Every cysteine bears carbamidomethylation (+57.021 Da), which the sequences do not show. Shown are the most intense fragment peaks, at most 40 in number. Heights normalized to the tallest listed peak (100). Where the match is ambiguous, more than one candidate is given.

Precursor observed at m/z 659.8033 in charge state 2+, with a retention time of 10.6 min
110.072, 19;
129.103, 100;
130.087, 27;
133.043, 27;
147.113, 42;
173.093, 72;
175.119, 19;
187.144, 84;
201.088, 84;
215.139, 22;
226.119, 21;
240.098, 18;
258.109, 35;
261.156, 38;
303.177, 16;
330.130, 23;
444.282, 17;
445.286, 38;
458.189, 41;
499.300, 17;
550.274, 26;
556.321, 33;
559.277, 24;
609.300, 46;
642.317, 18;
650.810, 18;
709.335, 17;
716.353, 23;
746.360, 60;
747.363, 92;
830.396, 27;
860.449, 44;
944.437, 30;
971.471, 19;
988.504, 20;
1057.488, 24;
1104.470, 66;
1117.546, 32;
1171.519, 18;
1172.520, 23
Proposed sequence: TICNNCGPVQR - near certain
Mods: only the fixed ones
Mass error: +0.2 ppm
Share of listed intensity explained: 26%
Neutral mass: 1317.592 Da
Assigned peaks:
187.144  a2
1104.470  y9
556.321  y5
944.437  y8
133.043  Imm-C(cam)
830.396  y7
716.353  y6
215.139  b2
175.119  y1
499.300  y4
303.177  y2

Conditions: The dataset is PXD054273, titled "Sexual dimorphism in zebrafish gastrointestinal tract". Source species: Danio rerio. Label-free proteomics of the zebrafish gastrointestinal tract to identify proteins underlying sexual dimorphism in digestion, absorption and drug metabolism. Conditions of this sample: material: gastrointestinal tract. Proteins were proteolysed with trypsin. The measurements used Q Exactive HF as the mass spectrometer and HCD for fragmentation.